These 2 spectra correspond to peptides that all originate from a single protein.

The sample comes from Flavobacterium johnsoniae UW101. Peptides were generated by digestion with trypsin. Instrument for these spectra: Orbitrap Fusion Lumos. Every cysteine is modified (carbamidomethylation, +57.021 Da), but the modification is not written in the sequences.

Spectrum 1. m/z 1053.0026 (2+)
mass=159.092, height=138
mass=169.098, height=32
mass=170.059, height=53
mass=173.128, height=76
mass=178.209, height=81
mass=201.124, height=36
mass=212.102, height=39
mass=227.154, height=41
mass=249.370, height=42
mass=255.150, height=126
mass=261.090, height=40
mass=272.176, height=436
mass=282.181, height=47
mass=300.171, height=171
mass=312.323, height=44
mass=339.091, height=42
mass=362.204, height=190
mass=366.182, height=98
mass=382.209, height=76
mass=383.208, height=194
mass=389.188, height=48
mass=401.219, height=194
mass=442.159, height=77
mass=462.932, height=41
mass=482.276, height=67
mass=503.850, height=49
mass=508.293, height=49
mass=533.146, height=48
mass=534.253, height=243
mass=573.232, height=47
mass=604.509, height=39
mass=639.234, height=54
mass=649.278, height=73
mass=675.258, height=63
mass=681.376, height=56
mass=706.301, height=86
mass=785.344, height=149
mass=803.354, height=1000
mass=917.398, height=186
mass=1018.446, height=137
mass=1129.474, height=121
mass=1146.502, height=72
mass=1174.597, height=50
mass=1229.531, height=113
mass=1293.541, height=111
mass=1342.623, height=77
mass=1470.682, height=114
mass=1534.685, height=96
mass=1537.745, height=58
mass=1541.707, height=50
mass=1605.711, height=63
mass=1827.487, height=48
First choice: WITVAGALM(ox)QTNPGDGDGGTK
Confidence in the match: very strong
Explained peaks: 803.35 = y9; 272.18 = a2; 534.25 = y6; 383.21 = b3-H2O; 401.22 = b3; 362.20 = y4; 917.40 = y10; 300.17 = b2; 785.34 = y9-H2O; 159.09 = immonium W; 1018.45 = y11; 1129.47 = y12-NH3; 1470.68 = y16-CH4SO; 1293.54 = y13; 1534.69 = y16; 706.30 = y8; 442.16 = PGDGD internal; 1342.62 = y14-CH4SO; 173.13 = TV-CO internal; 649.28 = y7; 1146.50 = y12; 482.28 = b4-H2O; 1605.71 = y17; 681.38 = b7-H2O; 389.19 = LM(ox)Q internal; 212.10 = NP internal; 201.12 = TV internal

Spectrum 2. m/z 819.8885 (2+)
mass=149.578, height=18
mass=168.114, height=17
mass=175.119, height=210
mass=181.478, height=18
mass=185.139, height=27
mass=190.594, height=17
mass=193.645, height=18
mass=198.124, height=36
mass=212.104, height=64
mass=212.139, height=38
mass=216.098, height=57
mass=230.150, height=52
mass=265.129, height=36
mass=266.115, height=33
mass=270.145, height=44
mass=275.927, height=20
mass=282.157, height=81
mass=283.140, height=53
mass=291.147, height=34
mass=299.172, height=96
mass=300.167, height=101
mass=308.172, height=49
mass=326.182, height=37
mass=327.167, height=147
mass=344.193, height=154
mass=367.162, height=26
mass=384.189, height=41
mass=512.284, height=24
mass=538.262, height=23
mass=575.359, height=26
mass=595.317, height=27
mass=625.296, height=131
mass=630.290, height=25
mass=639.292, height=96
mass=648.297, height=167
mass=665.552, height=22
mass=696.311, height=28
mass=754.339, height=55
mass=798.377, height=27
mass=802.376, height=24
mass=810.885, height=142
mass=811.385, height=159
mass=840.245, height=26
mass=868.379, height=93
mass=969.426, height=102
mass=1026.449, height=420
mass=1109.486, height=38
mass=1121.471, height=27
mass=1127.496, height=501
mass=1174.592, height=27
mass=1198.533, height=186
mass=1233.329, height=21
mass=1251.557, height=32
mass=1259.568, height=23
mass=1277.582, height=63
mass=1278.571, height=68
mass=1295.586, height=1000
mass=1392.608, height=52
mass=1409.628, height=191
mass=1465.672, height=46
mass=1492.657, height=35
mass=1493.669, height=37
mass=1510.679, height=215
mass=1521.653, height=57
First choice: KTNPATGTNESTFDR
Confidence in the match: very strong
Explained peaks: 1295.59 = y12; 1127.50 = y10; 1026.45 = y9; 1510.68 = y14; 175.12 = y1; 1409.63 = y13; 1198.53 = y11; 648.30 = y12++; 811.39 = precursor-H2O++ isotope; 344.19 = b3; 327.17 = b3-NH3; 810.89 = precursor-H2O++; 625.30 = y5; 969.43 = y8; 639.29 = y12-H2O++; 868.38 = y7; 1278.57 = y12-NH3; 212.10 = NP internal; 1277.58 = y12-H2O; 216.10 = TN internal; 754.34 = y6; 283.14 = NPA internal; 230.15 = b2; 1392.61 = y13-NH3; 270.15 = PAT internal; 384.19 = TNPA internal; 1109.49 = y10-H2O; 212.14 = b2-H2O; 1493.67 = y14-H2O isotope; 326.18 = b3-H2O; 1492.66 = y14-H2O; 696.31 = y13-H2O++; 595.32 = b6-H2O; 512.28 = b5; 538.26 = y4

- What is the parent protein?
  Hypothetical lipoprotein (Fjoh_4072, A5FCI7).

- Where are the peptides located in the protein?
  WITVAGALMQTNPGDGDGGTK (44-64), KTNPATGTNESTFDR (241-255).

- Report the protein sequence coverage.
  In residues: 36 of 444, or 8%.